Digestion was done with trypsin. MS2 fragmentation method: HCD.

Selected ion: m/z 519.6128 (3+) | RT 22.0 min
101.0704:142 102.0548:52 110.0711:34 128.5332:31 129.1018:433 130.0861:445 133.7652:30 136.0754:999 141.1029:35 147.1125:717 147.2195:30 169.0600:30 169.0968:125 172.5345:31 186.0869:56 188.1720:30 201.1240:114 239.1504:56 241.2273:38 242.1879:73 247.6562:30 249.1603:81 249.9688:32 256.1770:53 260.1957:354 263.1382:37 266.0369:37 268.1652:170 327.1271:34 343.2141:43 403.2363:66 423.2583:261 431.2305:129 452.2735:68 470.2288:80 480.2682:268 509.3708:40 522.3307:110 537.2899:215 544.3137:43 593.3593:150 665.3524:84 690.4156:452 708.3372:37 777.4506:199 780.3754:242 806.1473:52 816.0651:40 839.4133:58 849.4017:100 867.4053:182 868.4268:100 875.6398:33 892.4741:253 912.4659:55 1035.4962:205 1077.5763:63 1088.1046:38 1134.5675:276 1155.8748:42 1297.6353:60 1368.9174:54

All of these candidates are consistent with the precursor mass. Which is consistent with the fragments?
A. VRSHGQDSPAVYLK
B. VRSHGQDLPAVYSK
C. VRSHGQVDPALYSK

VRSHGQDSPAVYLK, candidate A.

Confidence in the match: 0.99
Peaks accounted for: y1 147.1125; y2 260.1957; y3 423.2583; y4 522.3307; y5 593.3593; y6 690.4156; y7 777.4506; y8 892.4741; y10 1077.5763; b2 256.1770; b3 343.2141; b4 480.2682; b5 537.2899; b6 665.3524; b7 780.3754; b8 867.4053; b10 1035.4962; b11 1134.5675; b12 1297.6353; y1-H2O 129.1018; y1-NH3 130.0861; y2-H2O 242.1879; b2-NH3 239.1504; b8-H2O 849.4017; a4 452.2735; a8 839.4133; internal PA-CO 141.1029; internal PA 169.0968; internal GQ 186.0869; internal VY 263.1382; internal PAV 268.1652; internal PAVY 431.2305; internal PAVYL 544.3137; immonium Q 101.0704; immonium H 110.0711; immonium Y 136.0754